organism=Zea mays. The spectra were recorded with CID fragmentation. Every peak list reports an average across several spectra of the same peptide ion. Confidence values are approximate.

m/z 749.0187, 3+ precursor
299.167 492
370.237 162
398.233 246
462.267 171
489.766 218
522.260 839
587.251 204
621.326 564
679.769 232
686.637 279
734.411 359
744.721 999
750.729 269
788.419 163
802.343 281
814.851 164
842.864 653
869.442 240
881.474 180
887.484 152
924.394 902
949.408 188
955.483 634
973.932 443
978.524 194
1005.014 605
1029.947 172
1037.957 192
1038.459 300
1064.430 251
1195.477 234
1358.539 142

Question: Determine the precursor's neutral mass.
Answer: First m/z − 1.00728, then × 3: 2244.034 Da.

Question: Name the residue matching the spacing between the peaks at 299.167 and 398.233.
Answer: The observed gap, 99.066, agrees with the residue mass of valine (V), 99.068.

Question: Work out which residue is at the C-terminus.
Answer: Lysine [K].

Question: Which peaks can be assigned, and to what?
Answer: y5 587.251 | y7 802.343 | y8 949.408 | y9 1064.430 | y10 1195.477 | y11 1358.539 | y11(2+) 679.769 | y15(2+) 842.864 | y16(2+) 924.394 | y17(2+) 973.932 | y18(2+) 1037.957 | b3 299.167 | b4 398.233 | b8 788.419 | b9 887.484 | a4 370.237 | y18(2+) isotope 1038.459

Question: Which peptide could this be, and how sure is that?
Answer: VAQVYGGLVYMDFSQGHMDK
Confidence: 99%

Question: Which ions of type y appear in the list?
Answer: y5, y7, y8, y9, y10, y11, y15, y16, y17 and y18.

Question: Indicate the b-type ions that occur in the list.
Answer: b3, b4, b8 and b9.

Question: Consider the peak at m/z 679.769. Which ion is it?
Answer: For m/z 679.769, the assignment is y11(2+): the last 11 residues (YMDFSQGHMDK), charge 2+.